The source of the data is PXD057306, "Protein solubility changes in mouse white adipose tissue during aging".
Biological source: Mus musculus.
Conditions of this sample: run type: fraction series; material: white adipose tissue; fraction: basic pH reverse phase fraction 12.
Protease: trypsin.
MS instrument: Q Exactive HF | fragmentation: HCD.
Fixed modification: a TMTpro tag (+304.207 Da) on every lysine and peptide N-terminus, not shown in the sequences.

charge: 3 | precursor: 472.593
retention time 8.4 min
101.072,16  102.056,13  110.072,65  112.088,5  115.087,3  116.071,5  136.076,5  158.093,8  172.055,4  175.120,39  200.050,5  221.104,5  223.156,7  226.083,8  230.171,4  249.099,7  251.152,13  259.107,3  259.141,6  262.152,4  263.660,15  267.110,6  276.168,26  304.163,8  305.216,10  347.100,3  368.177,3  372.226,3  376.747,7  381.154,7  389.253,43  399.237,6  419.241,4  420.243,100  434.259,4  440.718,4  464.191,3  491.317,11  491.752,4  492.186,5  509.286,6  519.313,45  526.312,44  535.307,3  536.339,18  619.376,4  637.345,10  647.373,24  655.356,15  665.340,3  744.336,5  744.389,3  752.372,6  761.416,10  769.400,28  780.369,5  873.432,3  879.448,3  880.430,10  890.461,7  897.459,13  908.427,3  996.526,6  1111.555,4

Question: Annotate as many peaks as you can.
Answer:
- b1+, 420.243
- H immonium, 110.072
- b2+, 519.313
- y4+, 526.312
- y3+, 389.253
- y1+, 175.120
- y6+, 769.400
- y2+, 276.168
- b3+, 647.373
- Q immonium, 101.072
- y4++, 263.660
- y5+, 655.356
- int(HL), 251.152
- E immonium, 102.056
- y7+, 897.459
- a2+, 491.317
- b4+, 761.416
- y5-H2O+, 637.345
- y7-NH3+, 880.430
- intact tag, 305.216
- y1-NH3+, 158.093
- int(EH-H2O), 249.099
- b5+, 890.461
- int(HL-CO), 223.156
- int(NEH), 381.154
- int(EH), 267.110
- y8+, 996.526
- y6-NH3+, 752.372
- y2-NH3+, 259.141
- y4-NH3+, 509.286
- R-NH3 immonium, 112.088
- y7-NH3++, 440.718
- a3+, 619.376
- y7-H2O+, 879.448
- y3-NH3+, 372.226
- b5-NH3+, 873.432
- b4-NH3+, 744.389

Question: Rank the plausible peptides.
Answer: DVQNEHLTR [near certain]

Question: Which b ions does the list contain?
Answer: b1, b2, b3, b4 and b5.